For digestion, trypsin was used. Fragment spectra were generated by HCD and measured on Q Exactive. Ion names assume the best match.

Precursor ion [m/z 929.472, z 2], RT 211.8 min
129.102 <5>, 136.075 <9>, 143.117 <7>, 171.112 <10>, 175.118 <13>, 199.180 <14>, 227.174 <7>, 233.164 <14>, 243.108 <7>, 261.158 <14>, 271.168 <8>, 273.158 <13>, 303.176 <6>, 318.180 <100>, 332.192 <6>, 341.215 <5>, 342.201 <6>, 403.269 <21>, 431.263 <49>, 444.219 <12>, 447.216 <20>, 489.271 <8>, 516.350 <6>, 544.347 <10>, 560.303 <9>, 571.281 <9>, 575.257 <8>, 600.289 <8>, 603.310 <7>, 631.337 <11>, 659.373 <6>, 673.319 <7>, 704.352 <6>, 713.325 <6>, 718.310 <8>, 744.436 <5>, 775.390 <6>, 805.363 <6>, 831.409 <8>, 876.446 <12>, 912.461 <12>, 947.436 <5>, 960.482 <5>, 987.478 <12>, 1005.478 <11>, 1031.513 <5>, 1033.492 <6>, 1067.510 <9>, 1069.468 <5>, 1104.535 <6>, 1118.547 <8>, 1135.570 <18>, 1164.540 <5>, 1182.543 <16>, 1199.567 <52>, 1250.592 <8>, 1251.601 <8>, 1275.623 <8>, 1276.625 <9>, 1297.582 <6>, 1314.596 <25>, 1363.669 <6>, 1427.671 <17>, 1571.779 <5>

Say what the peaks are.
143.117 → a2
171.112 → b2
199.180 → int(II-CO)
227.174 → int(II)
233.164 → int(LF-CO)
261.158 → int(LF)
318.180 → b3
342.201 → int(IID)
403.269 → a4
431.263 → b4
489.271 → int(FIID)
516.350 → a5
544.347 → b5
571.281 → y5
600.289 → y11++
659.373 → b6
718.310 → y6
912.461 → y8-H2O
1135.570 → y11-CH4SO
1182.543 → y11-NH3
1199.567 → y11
1250.592 → y12-CH4SO
1251.601 → y12-CH4SO isotope
1314.596 → y12
1427.671 → y13

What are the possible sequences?
1. GLFIIDPDGVIM[Oxidation]HSTIN, very high

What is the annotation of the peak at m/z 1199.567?
At m/z 1199.567 the ion is y11, which denotes the last 11 residues (PDGVIMHSTIN), charge 1+.

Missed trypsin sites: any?
There are none.

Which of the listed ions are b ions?
b2, b3, b4, b5 and b6.